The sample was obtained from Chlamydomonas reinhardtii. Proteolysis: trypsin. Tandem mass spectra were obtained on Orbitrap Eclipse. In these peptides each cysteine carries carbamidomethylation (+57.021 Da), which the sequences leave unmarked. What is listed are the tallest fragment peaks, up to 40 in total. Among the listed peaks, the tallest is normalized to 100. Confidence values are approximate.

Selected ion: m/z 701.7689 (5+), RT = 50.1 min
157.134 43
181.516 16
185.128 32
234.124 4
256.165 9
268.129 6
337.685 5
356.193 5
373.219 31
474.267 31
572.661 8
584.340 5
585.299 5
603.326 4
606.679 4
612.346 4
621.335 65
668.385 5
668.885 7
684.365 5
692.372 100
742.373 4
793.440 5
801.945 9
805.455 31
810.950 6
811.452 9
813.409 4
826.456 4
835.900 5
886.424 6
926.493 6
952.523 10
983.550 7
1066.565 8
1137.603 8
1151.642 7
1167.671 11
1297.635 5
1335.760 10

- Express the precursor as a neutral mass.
  Evaluating 5 × (m/z − 1.00728) gives 3503.808 Da.

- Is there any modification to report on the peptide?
  No modification to report.

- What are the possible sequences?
  1. AIASNQVEIKLPAPSTITTGNTCANFLAFTPTR (very strong, 99%)

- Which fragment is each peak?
  a2 = 157.134, b2 = 185.128, b3 = 256.165, y6-H2O++ = 337.685, y3-NH3 = 356.193, y3 = 373.219, y4 = 474.267, b11++ = 584.340, b6 = 585.299, y5-H2O = 603.326, y5 = 621.335, b13++ = 668.385, b13++ M+1 = 668.885, b7 = 684.365, y6 = 692.372, b16-H2O++ = 801.945, y7 = 805.455, b16++ = 810.950, b16++ M+1 = 811.452, b8 = 813.409, y15++ = 835.900, y16++ = 886.424, b9 = 926.493, y8 = 952.523, y9 = 1066.565, y10 = 1137.603, b11 = 1167.671, y11 = 1297.635, b13 = 1335.760